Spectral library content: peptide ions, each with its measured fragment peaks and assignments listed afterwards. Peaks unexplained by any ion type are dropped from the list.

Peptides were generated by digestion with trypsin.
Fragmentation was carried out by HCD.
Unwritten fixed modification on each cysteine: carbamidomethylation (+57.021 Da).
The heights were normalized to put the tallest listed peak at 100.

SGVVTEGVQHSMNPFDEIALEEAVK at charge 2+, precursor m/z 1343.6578
201.123 15 int VT
244.128 33 b3
246.180 14 y2
317.219 37 y3
343.195 13 b4
446.259 31 y4
489.197 27 int PFDE
555.277 13 b6-H2O
573.288 12 b6
575.299 45 y5
602.279 15 int PFDEI
612.295 17 b7-H2O
630.309 13 b7
688.385 24 y6
711.371 18 b8-H2O
759.424 47 y7
843.379 11 b16 2+
872.520 34 y8
907.901 51 b17 2+
964.444 12 b18 2+
994.498 37 b10
999.952 17 b19 2+
1001.559 37 y9
1057.513 19 y19 2+
1081.530 43 b11
1116.562 17 y10
1172.553 20 y21 2+
1194.547 14 b12-H2O
1212.556 24 b12
1309.595 14 b13-NH3
1326.608 100 b13
1334.631 31 precursor-H2O 2+
1360.703 61 y12
1474.743 17 y13
1570.703 13 b15
1605.793 18 y14
1685.741 33 b16
1692.801 31 y15
1812.844 54 y16-NH3
1814.832 48 b17
1829.883 46 y16
1927.884 17 b18
1940.886 17 y17-NH3
1998.919 18 b19
2112.015 19 b20
2243.088 15 y20
2344.074 14 y21
P(correct): 99%